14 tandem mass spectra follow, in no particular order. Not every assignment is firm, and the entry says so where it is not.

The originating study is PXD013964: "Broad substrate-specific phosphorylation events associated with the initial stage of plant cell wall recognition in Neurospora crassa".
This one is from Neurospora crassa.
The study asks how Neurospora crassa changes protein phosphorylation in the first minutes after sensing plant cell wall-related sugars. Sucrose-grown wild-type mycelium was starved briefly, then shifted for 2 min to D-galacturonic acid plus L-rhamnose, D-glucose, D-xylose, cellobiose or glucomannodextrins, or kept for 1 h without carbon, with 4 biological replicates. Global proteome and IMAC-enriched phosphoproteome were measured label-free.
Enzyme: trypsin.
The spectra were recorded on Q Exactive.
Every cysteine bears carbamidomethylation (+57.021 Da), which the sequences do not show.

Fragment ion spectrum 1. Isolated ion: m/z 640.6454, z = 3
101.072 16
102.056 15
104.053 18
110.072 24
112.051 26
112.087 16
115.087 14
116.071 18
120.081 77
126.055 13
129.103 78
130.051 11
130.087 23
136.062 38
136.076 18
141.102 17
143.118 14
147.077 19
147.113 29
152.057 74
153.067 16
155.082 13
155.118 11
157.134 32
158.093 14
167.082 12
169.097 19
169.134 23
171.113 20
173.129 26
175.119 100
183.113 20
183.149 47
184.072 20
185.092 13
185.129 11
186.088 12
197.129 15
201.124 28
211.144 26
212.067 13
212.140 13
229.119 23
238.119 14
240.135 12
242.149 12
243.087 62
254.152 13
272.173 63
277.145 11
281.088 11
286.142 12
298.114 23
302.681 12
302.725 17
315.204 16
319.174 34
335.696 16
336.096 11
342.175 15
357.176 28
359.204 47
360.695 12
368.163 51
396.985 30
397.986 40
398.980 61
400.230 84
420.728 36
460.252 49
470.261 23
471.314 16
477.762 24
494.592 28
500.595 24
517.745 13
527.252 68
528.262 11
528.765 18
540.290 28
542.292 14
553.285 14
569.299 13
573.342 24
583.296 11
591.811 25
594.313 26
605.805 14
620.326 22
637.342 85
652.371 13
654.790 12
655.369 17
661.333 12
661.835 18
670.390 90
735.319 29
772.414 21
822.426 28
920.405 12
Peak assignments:
175.119: y1 +R
400.230: y3 +PQ
735.319: y6 +PGT[Phospho]
368.163: y6²⁺
920.405: y9 +GGA
229.119: b2 +LD
470.261: b5 +LGA
158.093: y1-NH3
540.290: y5-H3PO4
637.342: y6-H3PO4
319.174: y6-H3PO4²⁺
822.426: y9-H3PO4
652.371: b7-H2O
201.124: a2
186.088: int GGA
242.149: int LGA
286.142: int DLG
336.096: int PGT[Phospho]
357.176: int DLGA
101.072: imm Q
112.087: imm R-NH3
Candidate peptides:
1) LDLGAISSSGVGGAPGT[Phospho]PQR | probable

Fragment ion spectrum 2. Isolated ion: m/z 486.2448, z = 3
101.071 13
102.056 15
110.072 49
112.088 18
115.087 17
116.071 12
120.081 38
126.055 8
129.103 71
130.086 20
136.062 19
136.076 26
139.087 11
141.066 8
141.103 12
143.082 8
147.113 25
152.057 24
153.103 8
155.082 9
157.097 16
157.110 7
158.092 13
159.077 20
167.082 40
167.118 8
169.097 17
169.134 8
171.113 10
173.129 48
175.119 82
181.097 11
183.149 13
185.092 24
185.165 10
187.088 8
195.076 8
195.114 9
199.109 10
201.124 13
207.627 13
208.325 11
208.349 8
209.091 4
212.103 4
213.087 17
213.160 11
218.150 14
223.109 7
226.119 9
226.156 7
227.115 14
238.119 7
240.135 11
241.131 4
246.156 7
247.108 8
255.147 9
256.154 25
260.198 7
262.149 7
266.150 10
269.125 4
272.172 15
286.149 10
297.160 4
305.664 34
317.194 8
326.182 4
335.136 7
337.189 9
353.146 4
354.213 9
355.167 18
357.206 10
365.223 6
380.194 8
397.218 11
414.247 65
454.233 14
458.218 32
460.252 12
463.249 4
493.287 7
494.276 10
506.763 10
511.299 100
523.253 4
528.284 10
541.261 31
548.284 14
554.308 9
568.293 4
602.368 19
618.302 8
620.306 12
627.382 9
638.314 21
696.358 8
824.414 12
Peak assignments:
175.119: y1 +R
246.156: y2 +A
317.194: y3 +A
414.247: y4 +P
207.627: y4²⁺
511.299: y5 +P
256.154: y5²⁺
185.092: b2 +SP
157.110: y1-H2O
158.092: y1-NH3
397.218: y4-NH3
494.276: y5-NH3
167.082: b2-H2O
541.261: b6-H3PO4
638.314: b7-H3PO4
157.097: a2
240.135: int PAA
266.150: int PPA
337.189: int PPAA
112.088: imm R-NH3
Candidate peptides:
1) SPTTAT[Phospho]PPLPPAAR | likely
2) S[Phospho]PTTATPPLPPAAR | unlikely
3) SPTT[Phospho]ATPPLPPAAR | unlikely
4) SPT[Phospho]TATPPLPPAAR | unlikely
Too few site-determining ions to place the modification firmly.

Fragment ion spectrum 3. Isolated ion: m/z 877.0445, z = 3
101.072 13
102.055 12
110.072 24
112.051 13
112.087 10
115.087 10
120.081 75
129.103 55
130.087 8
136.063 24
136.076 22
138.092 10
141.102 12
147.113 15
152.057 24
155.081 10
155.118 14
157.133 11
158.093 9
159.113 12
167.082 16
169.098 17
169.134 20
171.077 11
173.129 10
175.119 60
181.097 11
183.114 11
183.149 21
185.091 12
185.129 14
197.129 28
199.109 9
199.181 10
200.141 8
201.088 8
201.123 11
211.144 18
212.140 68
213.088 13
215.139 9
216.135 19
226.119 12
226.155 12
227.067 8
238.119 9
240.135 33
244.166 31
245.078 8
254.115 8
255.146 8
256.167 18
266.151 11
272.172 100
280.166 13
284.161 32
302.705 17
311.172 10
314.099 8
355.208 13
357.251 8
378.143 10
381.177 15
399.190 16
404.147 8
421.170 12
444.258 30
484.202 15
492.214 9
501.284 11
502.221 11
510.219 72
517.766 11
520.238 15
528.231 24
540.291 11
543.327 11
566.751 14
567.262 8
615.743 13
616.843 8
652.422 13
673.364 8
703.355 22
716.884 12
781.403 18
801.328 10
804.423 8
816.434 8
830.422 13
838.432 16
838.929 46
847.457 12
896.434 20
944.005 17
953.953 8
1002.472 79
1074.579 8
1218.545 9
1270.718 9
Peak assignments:
175.119: y1 +R
501.284: y5
616.843: y11²⁺
716.884: y13²⁺ +AE
781.403: y14²⁺ +E
838.929: y15²⁺ +D
896.434: y16²⁺ +D
953.953: y17²⁺ +D
1002.472: y18²⁺ +P
158.093: y1-NH3
171.077: b2-H3PO4
284.161: b3-H3PO4
528.231: b5-H3PO4
355.208: int RPT
102.055: imm E
112.087: imm R-NH3
120.081: imm F
Candidate peptides:
1) TS[Phospho]IEDPDDDEAEEIFVSRPTGAR | likely
2) T[Phospho]SIEDPDDDEAEEIFVSRPTGAR | unlikely
Too few site-determining ions to place the modification firmly.

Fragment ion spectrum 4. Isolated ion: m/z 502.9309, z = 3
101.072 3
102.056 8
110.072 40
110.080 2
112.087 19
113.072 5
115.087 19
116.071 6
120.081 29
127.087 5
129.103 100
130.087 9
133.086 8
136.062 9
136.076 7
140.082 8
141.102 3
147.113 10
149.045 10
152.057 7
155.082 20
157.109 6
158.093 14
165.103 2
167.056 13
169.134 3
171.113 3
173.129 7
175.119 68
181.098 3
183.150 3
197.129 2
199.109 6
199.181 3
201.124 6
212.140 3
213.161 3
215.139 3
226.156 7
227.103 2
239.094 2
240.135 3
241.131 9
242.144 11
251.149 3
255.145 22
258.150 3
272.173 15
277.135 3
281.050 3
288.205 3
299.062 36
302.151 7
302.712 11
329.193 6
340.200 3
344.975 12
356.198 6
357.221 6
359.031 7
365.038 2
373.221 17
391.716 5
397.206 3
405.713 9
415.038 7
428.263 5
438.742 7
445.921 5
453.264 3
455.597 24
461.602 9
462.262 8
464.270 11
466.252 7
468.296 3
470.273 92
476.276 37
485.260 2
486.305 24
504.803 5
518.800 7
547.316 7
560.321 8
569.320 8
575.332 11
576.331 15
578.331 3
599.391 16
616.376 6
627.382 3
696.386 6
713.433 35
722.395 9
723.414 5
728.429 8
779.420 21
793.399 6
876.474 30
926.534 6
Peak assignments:
175.119: y1 +R
272.173: y2 +P
373.221: y3 +T
486.305: y4 +L
599.391: y5 +L
728.429: y6 +E
926.534: y8 +PT
157.109: y1-H2O
158.093: y1-NH3
255.145: y2-NH3
356.198: y3-NH3
468.296: y4-H2O
576.331: y10-H3PO4²⁺
241.131: b2-NH3
242.144: b4-H3PO4²⁺
405.713: b7-H3PO4²⁺
462.262: b8-H3PO4²⁺
518.800: b9-H3PO4²⁺
569.320: b10-H3PO4²⁺
470.273: prec-H3PO4³⁺
102.056: imm E
112.087: imm R-NH3
Candidate peptides:
1) TRS[Phospho]RPTELLTPR | probable

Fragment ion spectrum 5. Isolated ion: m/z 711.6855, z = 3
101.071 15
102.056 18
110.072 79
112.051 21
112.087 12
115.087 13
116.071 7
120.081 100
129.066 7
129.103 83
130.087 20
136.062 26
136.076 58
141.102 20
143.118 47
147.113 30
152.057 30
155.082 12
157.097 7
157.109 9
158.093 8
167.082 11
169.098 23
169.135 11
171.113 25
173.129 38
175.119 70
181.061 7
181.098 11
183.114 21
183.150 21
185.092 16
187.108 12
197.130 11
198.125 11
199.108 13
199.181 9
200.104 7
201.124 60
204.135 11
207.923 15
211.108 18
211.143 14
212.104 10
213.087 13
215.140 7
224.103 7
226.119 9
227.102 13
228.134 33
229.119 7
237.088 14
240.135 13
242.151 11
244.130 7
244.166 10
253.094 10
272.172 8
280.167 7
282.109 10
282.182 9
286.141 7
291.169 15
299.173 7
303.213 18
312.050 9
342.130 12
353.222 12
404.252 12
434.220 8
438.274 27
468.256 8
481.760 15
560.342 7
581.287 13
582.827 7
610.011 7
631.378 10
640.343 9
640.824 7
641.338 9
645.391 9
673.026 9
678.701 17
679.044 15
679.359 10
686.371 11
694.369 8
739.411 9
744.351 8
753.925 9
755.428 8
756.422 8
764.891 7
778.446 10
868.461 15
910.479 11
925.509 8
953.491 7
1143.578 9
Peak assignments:
147.113: y1 +K
468.256: b4
640.343: b6 +AT
739.411: b7 +V
1143.578: b11
640.824: b12²⁺ +H
129.103: y1-H2O
130.087: y1-NH3
157.097: y3-H2O²⁺
755.428: y7-H3PO4
226.119: b4-NH3²⁺
868.461: b8-H2O
102.056: imm E
110.072: imm H
112.087: imm R-NH3
120.081: imm F
Candidate peptides:
1) RPVDATVFEAGHLIES[Phospho]PSK | possible
2) RPVDATVFEAGHLIESPS[Phospho]K | unlikely
Too few site-determining ions to place the modification firmly.

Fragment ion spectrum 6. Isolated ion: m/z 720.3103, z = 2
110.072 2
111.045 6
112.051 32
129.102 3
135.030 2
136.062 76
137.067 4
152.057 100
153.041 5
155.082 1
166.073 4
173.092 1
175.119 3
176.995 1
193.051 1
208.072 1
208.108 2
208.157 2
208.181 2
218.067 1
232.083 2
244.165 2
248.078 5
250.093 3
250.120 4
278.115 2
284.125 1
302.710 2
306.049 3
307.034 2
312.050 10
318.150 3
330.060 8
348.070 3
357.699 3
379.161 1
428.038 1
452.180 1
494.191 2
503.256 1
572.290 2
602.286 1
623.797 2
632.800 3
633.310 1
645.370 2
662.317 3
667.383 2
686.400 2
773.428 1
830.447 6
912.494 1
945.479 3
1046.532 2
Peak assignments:
244.165: y2 +PK
686.400: y6
773.428: y7 +S
830.447: y8 +G
945.479: y9 +D
1046.532: y10 +T
572.290: y11²⁺ +P
129.102: y1-H2O
Candidate peptides:
1) [Acetyl]-S[Phospho]SPTDGSGQTRPK | possible
2) [Acetyl]-SS[Phospho]PTDGSGQTRPK | possible
Too few site-determining ions to place the modification firmly.

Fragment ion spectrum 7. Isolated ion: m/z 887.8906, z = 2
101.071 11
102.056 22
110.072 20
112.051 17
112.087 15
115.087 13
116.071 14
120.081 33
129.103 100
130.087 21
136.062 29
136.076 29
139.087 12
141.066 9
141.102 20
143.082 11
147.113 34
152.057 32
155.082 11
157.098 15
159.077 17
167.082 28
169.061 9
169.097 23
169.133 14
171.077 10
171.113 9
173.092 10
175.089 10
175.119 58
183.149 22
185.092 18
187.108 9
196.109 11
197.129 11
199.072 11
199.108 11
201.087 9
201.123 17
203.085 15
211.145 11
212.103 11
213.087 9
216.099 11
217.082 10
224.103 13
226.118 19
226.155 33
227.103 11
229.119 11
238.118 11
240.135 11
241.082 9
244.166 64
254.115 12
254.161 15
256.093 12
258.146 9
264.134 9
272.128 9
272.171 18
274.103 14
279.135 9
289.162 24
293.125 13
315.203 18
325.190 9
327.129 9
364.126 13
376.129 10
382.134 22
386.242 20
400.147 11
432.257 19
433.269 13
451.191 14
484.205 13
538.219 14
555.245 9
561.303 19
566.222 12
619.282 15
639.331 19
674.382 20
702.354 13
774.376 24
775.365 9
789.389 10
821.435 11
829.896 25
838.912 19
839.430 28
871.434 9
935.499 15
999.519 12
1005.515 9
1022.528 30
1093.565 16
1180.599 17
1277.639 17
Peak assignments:
147.113: y1 +K
432.257: y3 +RE
561.303: y4 +E
674.382: y5 +L
935.499: y7 +NF
1022.528: y8 +S
1093.565: y9 +A
1180.599: y10 +S
1277.639: y11 +P
639.331: y11²⁺
274.103: b3 +EGS
129.103: y1-H2O
130.087: y1-NH3
258.146: y2-H2O
1005.515: y8-NH3
702.354: y13-H3PO4²⁺
774.376: y15-H3PO4²⁺
169.061: b2-H2O
256.093: b3-H2O
400.147: b5-H3PO4
102.056: a1
159.077: a2
838.912: prec-H3PO4²⁺
112.087: imm R-NH3
120.081: imm F
Candidate peptides:
1) EGSGS[Phospho]PSASNFLEREK | probable

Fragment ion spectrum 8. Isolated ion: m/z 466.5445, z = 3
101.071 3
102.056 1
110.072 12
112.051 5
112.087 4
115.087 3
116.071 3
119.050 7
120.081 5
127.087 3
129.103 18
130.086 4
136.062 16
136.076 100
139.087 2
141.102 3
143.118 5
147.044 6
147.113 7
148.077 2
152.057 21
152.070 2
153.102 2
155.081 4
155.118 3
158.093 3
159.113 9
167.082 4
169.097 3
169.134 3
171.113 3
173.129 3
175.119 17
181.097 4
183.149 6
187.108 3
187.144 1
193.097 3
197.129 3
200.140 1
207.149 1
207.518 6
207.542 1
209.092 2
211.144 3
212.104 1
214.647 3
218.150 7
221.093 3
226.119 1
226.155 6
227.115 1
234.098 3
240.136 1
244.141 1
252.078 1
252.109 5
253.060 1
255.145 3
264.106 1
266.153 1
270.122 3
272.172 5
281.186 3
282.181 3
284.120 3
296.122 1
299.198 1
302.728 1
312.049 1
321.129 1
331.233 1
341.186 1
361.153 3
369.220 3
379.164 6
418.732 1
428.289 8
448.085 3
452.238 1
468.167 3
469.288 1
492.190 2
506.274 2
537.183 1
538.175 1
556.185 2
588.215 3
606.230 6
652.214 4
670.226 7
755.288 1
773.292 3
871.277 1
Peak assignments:
147.113: y1 +K
218.150: y2 +A
331.233: y3 +I
428.289: y4 +P
214.647: y4²⁺
871.277: b7
129.103: y1-H2O
130.086: y1-NH3
200.140: y2-H2O
240.136: b2-H2O
773.292: b7-H3PO4
102.056: imm E
Candidate peptides:
1) KEESDS[Phospho]DVPIAK | likely
2) KEES[Phospho]DSDVPIAK | unlikely
Too few site-determining ions to place the modification firmly.

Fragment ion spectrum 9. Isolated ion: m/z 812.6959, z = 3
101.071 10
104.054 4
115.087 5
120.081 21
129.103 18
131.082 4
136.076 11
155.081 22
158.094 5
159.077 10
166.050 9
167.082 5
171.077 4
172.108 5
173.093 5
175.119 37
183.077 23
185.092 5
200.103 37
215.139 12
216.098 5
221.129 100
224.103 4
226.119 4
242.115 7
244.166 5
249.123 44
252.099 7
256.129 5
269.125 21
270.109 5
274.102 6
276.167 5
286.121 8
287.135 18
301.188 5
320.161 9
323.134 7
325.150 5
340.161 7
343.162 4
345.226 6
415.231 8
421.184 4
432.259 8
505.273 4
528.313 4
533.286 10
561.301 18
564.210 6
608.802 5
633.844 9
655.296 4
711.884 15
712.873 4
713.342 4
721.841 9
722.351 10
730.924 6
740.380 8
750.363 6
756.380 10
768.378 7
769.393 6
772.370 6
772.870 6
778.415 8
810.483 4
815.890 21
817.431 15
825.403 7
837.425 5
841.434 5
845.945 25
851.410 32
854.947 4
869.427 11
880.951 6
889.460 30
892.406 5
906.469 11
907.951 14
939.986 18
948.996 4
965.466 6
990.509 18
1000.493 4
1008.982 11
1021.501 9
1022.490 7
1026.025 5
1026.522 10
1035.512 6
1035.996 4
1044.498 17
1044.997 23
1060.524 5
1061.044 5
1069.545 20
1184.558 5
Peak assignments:
244.166: y2 +PK
301.188: y3 +G
415.231: y4 +N
528.313: y5 +L
778.415: y7 +SY
906.469: y9 +GA
1021.501: y10 +D
1184.558: y11 +Y
129.103: y1-H2O
655.296: b6-H2O
768.378: b7-H2O
869.427: b8-H3PO4
104.054: imm M
136.076: imm Y
Candidate peptides:
1) NSRNNSIT[Phospho]PGMYDGASYLNGPK | possible
2) NSRNNS[Phospho]ITPGMYDGASYLNGPK | unlikely
3) NS[Phospho]RNNSITPGMYDGASYLNGPK | unlikely
Too few site-determining ions to place the modification firmly.

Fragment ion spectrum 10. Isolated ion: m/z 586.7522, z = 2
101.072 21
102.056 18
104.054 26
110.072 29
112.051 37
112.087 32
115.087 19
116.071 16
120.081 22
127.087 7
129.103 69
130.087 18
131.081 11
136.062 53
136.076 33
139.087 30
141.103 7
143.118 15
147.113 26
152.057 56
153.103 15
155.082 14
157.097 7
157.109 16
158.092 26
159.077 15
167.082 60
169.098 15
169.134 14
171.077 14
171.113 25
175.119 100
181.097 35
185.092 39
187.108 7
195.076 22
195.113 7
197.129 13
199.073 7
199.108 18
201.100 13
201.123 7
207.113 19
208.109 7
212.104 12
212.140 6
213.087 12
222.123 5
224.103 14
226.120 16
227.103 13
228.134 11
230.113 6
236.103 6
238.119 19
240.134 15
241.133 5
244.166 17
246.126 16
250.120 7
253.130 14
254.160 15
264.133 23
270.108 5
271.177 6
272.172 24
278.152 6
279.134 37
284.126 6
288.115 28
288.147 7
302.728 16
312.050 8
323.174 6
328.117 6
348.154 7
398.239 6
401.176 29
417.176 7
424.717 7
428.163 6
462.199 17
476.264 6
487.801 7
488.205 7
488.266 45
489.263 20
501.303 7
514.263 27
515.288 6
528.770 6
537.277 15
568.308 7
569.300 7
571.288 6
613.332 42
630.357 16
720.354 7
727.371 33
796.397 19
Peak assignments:
279.134: y2 +PY
401.176: b3 +RED
514.263: b4 +I
613.332: b5 +V
727.371: b6 +N
348.154: y3-H3PO4
462.199: y4-H3PO4
796.397: b7-H3PO4
102.056: imm E
112.087: imm R-NH3
136.076: imm Y
Candidate peptides:
1) REDIVNS[Phospho]PY | probable

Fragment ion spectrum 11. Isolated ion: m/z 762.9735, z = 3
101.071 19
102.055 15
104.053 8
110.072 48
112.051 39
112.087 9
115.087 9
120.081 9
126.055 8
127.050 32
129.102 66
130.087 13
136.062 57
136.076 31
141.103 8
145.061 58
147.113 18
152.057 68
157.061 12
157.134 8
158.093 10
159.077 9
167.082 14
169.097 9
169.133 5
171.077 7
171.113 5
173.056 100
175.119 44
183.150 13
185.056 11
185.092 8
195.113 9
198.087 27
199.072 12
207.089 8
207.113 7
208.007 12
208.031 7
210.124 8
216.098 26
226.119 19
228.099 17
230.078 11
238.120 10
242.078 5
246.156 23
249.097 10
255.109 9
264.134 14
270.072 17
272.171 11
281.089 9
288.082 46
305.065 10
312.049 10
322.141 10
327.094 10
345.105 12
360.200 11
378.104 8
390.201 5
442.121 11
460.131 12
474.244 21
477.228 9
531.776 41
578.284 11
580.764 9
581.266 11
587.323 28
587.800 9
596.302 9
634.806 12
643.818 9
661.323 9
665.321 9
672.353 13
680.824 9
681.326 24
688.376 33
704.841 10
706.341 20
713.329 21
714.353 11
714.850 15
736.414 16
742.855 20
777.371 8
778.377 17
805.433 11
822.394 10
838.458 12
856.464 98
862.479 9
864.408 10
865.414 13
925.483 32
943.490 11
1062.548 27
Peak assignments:
175.119: y1 +R
246.156: y2 +A
360.200: y3 +N
474.244: y4 +N
587.323: y5 +L
688.376: y6 +T
856.464: y8 +PA
580.764: y10²⁺ +HS[Phospho]
173.056: b2 +DG
288.082: b3 +D
345.105: b4 +G
460.131: b5 +D
158.093: y1-NH3
838.458: y8-H2O
925.483: y9-H3PO4
1062.548: y10-H3PO4
531.776: y10-H3PO4²⁺
661.323: y12-H3PO4²⁺
742.855: y13-H3PO4²⁺
778.377: y14-H3PO4²⁺
865.414: y16-H3PO4²⁺
270.072: b3-H2O
327.094: b4-H2O
442.121: b5-H2O
145.061: a2
141.103: int PA-CO
159.077: int SA
169.097: int PA
230.078: int GDG
305.065: int HS[Phospho]
322.141: int SAY
101.071: imm Q
104.053: imm M
110.072: imm H
112.087: imm R-NH3
136.076: imm Y
581.266: y10²⁺ M+1
Candidate peptides:
1) DGDGDSSAYMQHS[Phospho]PATLNNAR | confident

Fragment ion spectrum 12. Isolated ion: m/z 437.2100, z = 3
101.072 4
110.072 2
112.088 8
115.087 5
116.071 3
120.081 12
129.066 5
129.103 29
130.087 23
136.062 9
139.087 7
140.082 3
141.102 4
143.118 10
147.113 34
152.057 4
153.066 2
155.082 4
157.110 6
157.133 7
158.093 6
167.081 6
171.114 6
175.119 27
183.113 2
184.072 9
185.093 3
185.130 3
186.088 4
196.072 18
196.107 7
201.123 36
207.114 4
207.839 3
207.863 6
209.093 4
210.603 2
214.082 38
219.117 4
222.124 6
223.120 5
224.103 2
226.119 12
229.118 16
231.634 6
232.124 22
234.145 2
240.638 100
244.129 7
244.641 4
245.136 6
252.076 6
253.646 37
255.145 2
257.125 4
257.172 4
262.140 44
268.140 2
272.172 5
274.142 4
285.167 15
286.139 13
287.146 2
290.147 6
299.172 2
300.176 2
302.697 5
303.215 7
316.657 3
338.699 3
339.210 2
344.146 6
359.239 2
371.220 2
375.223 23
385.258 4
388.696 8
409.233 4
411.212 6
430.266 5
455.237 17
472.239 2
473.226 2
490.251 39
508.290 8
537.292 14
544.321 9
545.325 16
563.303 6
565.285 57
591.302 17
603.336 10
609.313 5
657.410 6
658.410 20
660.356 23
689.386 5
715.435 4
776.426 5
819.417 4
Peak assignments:
147.113: y1 +K
262.140: y2 +D
375.223: y3 +L
490.251: y4 +D
603.336: y5 +I
660.356: y6 +G
285.167: b2 +RQ
129.103: y1-H2O
130.087: y1-NH3
244.129: y2-H2O
472.239: y4-H2O
473.226: y4-NH3
268.140: b2-NH3
455.237: b4-H3PO4
609.313: b6-H3PO4
257.172: a2
286.139: int GID
344.146: int DLD
101.072: imm Q
112.088: imm R-NH3
Candidate peptides:
1) RQTS[Phospho]PGIDLDK | likely
2) RQT[Phospho]SPGIDLDK | unlikely
Too few site-determining ions to place the modification firmly.

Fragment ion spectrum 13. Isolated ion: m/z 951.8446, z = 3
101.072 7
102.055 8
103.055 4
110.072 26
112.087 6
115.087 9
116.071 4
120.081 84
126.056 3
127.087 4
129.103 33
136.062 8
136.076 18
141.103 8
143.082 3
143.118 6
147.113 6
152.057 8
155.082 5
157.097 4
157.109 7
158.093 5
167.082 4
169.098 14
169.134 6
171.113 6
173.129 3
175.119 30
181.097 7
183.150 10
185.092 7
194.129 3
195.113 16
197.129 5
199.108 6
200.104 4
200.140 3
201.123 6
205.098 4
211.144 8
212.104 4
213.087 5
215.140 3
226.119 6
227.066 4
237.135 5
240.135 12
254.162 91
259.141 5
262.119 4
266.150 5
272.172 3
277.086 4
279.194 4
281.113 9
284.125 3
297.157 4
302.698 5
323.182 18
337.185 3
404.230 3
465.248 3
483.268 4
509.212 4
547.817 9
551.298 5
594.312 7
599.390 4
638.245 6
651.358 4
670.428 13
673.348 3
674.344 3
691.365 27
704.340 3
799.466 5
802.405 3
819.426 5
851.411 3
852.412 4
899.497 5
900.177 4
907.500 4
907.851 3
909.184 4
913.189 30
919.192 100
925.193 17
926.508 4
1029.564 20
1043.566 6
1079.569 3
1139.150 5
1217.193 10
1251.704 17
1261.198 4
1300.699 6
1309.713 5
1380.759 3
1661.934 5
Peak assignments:
175.119: y1 +R
599.390: y5
670.428: y6 +A
799.466: y7 +E
1309.713: y13
1380.759: y14 +A
1661.934: y17 +PAL
1139.150: y23²⁺
1217.193: y25²⁺ +GV
1300.699: y26²⁺ +S[Phospho]
254.162: b2 +RP
157.109: y1-H2O
158.093: y1-NH3
259.141: y2-NH3
1251.704: y26-H3PO4²⁺
237.135: b2-NH3
323.182: b3-H3PO4
547.817: b11-H3PO4²⁺
1043.566: b22-H3PO4²⁺
919.192: prec-H3PO4³⁺
127.087: int GP-CO
129.103: int GV-CO
141.103: int PA-CO
143.118: int VA-CO
155.082: int GP
157.097: int GV
169.098: int PA
171.113: int VA
183.150: int PI-CO
197.129: int LT-H2O
205.098: int FG
211.144: int PI
212.104: int GPG
215.140: int LT
226.119: int AGP
102.055: imm E
112.087: imm R-NH3
120.081: imm F
Candidate peptides:
1) RPS[Phospho]GVAFGAIRPALAGPGGLEEAPILTR | probable

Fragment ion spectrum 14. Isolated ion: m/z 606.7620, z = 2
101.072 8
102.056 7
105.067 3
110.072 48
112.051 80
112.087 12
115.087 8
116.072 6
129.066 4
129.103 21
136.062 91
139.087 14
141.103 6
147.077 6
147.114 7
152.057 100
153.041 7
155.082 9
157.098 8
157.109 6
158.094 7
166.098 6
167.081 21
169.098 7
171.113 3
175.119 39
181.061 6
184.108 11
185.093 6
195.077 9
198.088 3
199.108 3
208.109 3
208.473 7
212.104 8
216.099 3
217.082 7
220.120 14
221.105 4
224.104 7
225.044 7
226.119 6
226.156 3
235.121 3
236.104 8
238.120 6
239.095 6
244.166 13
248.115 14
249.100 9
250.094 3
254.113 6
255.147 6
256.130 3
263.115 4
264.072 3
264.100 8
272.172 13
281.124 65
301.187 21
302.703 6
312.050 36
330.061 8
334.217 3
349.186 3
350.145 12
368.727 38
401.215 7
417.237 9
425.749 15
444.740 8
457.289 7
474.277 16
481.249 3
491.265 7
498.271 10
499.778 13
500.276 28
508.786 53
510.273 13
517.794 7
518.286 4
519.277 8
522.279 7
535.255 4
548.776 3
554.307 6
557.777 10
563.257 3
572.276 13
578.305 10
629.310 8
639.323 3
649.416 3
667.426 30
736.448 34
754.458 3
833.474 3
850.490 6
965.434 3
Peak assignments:
147.114: y1 +K
244.166: y2 +P
301.187: y3 +G
457.289: y4 +R
667.426: y6 +PL
334.217: y6²⁺
129.103: y1-H2O
226.156: y2-H2O
736.448: y7-H3PO4
368.727: y7-H3PO4²⁺
850.490: y8-H3PO4
425.749: y8-H3PO4²⁺
474.277: y9-H3PO4²⁺
167.081: b2-H3PO4
281.124: b3-H3PO4
557.777: prec-H3PO4²⁺
112.087: imm R-NH3
Candidate peptides:
1) S[Phospho]PNS[Phospho]PLRGPK | confident